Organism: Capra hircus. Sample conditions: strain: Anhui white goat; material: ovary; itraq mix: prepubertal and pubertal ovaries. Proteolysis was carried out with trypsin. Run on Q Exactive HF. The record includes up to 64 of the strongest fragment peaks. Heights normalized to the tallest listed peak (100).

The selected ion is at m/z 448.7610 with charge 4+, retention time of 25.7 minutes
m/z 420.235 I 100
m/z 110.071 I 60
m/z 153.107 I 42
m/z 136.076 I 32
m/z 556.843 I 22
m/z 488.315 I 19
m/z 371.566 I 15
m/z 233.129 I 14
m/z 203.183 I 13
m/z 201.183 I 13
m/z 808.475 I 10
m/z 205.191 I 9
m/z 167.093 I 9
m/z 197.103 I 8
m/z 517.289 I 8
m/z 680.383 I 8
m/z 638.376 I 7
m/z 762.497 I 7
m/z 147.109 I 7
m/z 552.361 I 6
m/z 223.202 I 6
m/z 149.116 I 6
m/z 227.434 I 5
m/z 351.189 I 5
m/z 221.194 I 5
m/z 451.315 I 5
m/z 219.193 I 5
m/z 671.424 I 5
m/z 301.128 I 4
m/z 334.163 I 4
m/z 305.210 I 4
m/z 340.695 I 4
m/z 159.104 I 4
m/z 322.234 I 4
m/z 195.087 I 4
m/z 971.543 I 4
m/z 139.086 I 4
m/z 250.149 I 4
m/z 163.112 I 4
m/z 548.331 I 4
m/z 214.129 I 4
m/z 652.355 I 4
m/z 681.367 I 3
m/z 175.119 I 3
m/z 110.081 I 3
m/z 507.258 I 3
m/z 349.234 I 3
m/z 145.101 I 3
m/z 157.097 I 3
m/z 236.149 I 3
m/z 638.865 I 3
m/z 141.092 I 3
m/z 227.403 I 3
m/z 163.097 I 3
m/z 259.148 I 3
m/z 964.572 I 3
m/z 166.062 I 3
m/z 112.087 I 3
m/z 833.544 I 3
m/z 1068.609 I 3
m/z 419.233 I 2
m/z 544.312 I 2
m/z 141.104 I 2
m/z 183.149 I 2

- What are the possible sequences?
  1. (+304.21)-DPYHGRPLTK(+304.21) | 99%

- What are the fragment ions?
  420.235  b1
110.071  imm(H)
136.076  imm(Y)
556.843  y7²⁺
488.315  y6²⁺
371.566  y7³⁺
167.093  int. HG-CO
517.289  b2
638.376  y8²⁺
762.497  y4
552.361  y2
351.189  int. HGR
451.315  y1
301.128  int. YH
305.210  cleaved tag
195.087  int. HG
548.331  y7-NH3²⁺
214.129  int. GR
652.355  a3
507.258  b6-NH3²⁺
112.087  imm(R-NH3)

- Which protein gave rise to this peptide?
  procollagen galactosyltransferase (COLGALT1, A0A452FBZ1), residues 401 to 410; the same sequence is also encoded elsewhere (other genes: 1).

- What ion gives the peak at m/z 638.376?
  What appears at m/z 638.376 is y8²⁺, namely the last 8 residues (YHGRPLTK), charge 2+.

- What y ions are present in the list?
  y1, y2, y4, y6, y7 and y8.